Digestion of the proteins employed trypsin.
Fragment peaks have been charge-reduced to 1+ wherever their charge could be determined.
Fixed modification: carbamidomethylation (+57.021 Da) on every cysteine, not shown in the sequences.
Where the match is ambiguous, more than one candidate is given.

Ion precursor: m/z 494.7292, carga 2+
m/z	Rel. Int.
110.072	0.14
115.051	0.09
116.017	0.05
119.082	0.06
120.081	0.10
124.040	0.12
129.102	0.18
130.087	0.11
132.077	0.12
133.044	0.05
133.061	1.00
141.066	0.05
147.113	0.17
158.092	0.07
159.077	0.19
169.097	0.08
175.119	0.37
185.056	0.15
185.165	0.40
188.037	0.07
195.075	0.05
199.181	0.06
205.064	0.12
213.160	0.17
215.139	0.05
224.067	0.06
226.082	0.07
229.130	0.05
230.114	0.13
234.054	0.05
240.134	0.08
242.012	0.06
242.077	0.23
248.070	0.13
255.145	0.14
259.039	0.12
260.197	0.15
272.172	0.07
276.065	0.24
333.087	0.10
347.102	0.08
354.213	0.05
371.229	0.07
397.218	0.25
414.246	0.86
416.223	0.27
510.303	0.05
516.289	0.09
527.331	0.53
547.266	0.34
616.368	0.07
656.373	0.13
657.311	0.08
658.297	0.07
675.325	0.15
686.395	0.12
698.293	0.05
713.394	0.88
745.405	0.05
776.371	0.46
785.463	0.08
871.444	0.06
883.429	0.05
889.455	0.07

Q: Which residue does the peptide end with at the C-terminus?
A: It is arginine (R).

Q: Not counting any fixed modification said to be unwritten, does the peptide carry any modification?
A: No, there is none to report.

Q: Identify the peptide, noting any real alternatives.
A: DCGELPAAR (99%)

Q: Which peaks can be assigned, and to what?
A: 133.044 [C(cam) immonium], 158.092 [y1-NH3], 175.119 [y1], 229.130 [y2-NH3], 240.134 [internal PAA], 248.070 [a2], 276.065 [b2], 333.087 [b3], 347.102 [internal CGE], 397.218 [y4-NH3], 414.246 [y4], 510.303 [y5-NH3], 527.331 [y5], 656.373 [y6], 713.394 [y7]

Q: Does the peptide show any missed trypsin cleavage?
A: Zero.

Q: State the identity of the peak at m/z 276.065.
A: m/z 276.065, ion b2, the first 2 residues (DC), charge 1+.